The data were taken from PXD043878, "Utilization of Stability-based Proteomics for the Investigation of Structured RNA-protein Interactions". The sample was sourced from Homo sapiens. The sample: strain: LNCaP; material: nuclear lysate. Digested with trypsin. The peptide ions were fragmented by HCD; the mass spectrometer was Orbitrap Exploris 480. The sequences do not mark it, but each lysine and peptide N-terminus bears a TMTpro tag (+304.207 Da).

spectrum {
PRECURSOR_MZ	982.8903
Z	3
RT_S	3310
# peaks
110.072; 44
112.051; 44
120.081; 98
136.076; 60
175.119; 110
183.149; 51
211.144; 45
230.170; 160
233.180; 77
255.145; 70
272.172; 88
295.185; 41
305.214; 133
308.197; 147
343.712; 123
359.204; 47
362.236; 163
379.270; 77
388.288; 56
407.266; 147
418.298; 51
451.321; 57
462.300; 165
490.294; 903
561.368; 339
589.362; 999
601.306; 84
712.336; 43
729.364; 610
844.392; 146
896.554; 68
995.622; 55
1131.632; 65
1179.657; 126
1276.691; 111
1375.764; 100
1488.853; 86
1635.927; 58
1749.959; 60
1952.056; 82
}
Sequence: GQVPPLVTTNFLVKDQGNASPR (99%)
Mods: only the fixed ones
Formula: C119[13C]14H218N32[15N]4O38
Monoisotopic mass: 2945.6584 Da
Precursor mass error: -3.2 ppm
Explained intensity: 86%
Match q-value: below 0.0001
Species: Homo sapiens
Peak annotations:
- 175.12: y1 +R
- 272.17: y2 +P
- 359.20: y3 +S
- 601.31: y6 +GNA
- 729.36: y7 +Q
- 844.39: y8 +D
- 1276.69: y9 +K
- 1375.76: y10 +V
- 1488.85: y11 +L
- 1635.93: y12 +F
- 1749.96: y13 +N
- 1952.06: y15 +TT
- 1179.66: y19^2+
- 362.24: b1 +G
- 490.29: b2 +Q
- 589.36: b3 +V
- 896.55: b6 +PPL
- 995.62: b7 +V
- 255.15: y2-NH3
- 712.34: y7-NH3
- 462.30: a2
- 561.37: a3
- 183.15: int PL-CO
- 211.14: int PL
- 308.20: int PPL
- 407.27: int VPPL
- 120.08: Imm-F
- 305.21: cleaved tag